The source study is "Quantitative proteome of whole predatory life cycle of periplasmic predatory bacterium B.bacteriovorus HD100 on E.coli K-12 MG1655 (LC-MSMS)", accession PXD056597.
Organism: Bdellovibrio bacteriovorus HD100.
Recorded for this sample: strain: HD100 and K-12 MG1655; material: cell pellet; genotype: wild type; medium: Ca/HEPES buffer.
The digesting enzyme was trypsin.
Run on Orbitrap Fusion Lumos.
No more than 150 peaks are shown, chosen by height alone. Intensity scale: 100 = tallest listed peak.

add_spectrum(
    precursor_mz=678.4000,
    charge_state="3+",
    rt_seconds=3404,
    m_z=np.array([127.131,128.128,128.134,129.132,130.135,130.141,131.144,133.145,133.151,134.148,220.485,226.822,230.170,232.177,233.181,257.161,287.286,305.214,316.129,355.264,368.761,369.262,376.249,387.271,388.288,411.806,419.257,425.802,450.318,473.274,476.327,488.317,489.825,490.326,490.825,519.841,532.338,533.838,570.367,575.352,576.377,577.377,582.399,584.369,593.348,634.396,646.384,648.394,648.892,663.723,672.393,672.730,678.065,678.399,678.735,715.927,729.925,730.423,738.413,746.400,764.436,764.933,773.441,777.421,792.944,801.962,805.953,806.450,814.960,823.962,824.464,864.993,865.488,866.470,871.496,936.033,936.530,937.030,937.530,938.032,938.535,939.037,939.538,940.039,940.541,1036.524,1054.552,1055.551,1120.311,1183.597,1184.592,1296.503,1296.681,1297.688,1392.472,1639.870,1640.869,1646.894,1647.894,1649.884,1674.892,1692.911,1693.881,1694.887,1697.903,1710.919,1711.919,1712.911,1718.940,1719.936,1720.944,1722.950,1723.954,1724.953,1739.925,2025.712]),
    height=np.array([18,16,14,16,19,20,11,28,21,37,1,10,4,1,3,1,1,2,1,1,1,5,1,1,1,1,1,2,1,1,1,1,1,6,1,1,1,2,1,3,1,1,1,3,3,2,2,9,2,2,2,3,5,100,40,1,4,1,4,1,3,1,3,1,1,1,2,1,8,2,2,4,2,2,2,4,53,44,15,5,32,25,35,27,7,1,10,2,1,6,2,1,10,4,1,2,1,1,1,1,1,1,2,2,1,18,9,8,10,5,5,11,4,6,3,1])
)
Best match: [TMTpro]-K[TMTpro]LESTQYSTLVR, 99%
Mass error: -1.6 ppm
Matched intensity: 53%
Bond coverage: 9 of 11
Precursor neutral mass: 2032.178 Da
Ion assignments:
127.131 reporter ion
128.128 reporter ion
128.134 reporter ion
129.132 reporter ion
130.135 reporter ion
130.141 reporter ion
131.144 reporter ion
133.145 reporter ion
133.151 reporter ion
134.148 reporter ion
257.161 y2-NH3
305.214 intact tag
369.262 b1++
387.271 y3
425.802 b2++
488.317 y4
490.326 b3++
490.825 b3++ 13C
533.838 b4++
575.352 y5
584.369 b5++
648.394 b6++
648.892 b6++ 13C
672.393 precursor-H2O+++
672.730 precursor-NH3+++
678.399 precursor+++
678.735 precursor+++ 13C
729.925 b7++
730.423 b7++ 13C
738.413 y6
764.436 b8-H2O++
764.933 b8-H2O++ 13C
773.441 b8++
814.960 b9-H2O++
823.962 b9++
824.464 b9++ 13C
866.470 y7
871.496 b10-H2O++
1054.552 y9
1055.551 y9 13C
1183.597 y10
1184.592 y10 13C
1296.681 y11
1297.688 y11 13C